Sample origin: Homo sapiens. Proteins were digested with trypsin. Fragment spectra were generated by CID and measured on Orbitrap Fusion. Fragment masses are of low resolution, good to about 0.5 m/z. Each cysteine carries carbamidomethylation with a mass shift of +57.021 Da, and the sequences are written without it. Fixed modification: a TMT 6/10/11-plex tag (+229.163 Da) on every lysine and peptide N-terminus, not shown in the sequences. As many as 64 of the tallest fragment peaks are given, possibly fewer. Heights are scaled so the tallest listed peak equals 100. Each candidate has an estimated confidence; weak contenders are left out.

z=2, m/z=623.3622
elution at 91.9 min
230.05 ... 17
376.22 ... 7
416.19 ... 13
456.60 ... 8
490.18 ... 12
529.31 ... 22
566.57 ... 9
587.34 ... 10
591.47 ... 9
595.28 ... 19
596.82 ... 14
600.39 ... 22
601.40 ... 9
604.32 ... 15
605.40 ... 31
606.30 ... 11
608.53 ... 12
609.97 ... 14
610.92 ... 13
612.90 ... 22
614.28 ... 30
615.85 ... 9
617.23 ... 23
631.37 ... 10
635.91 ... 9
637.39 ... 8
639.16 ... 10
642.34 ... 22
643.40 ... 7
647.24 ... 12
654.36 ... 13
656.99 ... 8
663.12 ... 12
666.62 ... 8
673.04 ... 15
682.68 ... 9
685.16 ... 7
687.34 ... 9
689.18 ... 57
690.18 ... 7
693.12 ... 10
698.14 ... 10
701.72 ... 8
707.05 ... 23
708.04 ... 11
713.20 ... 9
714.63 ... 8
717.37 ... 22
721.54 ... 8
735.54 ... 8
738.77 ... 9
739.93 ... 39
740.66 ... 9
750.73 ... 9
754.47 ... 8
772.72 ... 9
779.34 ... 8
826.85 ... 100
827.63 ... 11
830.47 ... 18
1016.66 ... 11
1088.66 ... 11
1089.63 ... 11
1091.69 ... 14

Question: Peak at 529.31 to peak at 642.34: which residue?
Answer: The separation is 113.03, consistent with leucine or isoleucine (L/I) at residue mass 113.08.

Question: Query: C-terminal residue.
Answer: Arginine [R].

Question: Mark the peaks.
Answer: y6 (604.32) | y7 (717.37) | y8 (830.47) | b1 (416.19) | b2 (529.31) | b3 (642.34) | y5-NH3 (490.18) | b4-H2O (721.54) | precursor-H2O^2+ (614.28) | b3 13C (643.40)

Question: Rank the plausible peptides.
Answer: WILPSSSAR
How sure: highly likely